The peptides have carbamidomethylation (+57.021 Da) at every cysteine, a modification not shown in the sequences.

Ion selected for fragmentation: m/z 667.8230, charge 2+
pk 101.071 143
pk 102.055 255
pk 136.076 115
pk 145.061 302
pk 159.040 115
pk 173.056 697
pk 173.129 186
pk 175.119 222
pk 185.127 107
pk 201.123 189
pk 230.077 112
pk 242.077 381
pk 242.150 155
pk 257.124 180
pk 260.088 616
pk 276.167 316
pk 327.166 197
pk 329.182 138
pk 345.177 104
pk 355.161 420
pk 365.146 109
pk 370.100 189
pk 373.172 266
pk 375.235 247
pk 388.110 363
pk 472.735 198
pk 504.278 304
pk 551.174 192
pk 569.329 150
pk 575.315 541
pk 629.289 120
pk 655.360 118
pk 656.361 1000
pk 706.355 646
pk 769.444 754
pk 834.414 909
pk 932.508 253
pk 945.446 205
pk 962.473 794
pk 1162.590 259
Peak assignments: 175.119 is y1, 276.167 is y2, 375.235 is y3, 504.278 is y4, 575.315 is y5, 706.355 is y6, 834.414 is y7, 962.473 is y8, 1162.590 is y10, 173.056 is b1, 260.088 is b2, 373.172 is b3, 629.289 is b5, 945.446 is y8-NH3, 472.735 is y8-H2O 2+, 242.077 is b2-H2O, 355.161 is b3-H2O, 145.061 is a1, 345.177 is a3, 173.129 is internal SL-CO, 201.123 is internal SL, 242.150 is internal LQ, 257.124 is internal QQ, 329.182 is internal SLQ, 101.071 is Q immonium, 102.055 is E immonium
Peptide call: (carb)-ESLQQMAEVTR (99%)
Modifications: carbamylation on the N-terminus
Formula: C53H91N17O21S
Precursor mass error: +1.4 ppm
Explained intensity: 70%
Bond coverage: 10 of 10
From protein: Glucosidase 2 subunit beta (PRKCSH, P14314)
Species: Homo sapiens
Order not fixed by the main ion series: none

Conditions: Sample from Homo sapiens. The sample: material: cells; strain: 143B.TK- and its rho0 derivative (mixed); method: SILAC labelling, Q Exactive; silac mix: rho0 cells versus parental 143B.TK- cells. Protease for the digest: trypsin. Fragmentation: HCD.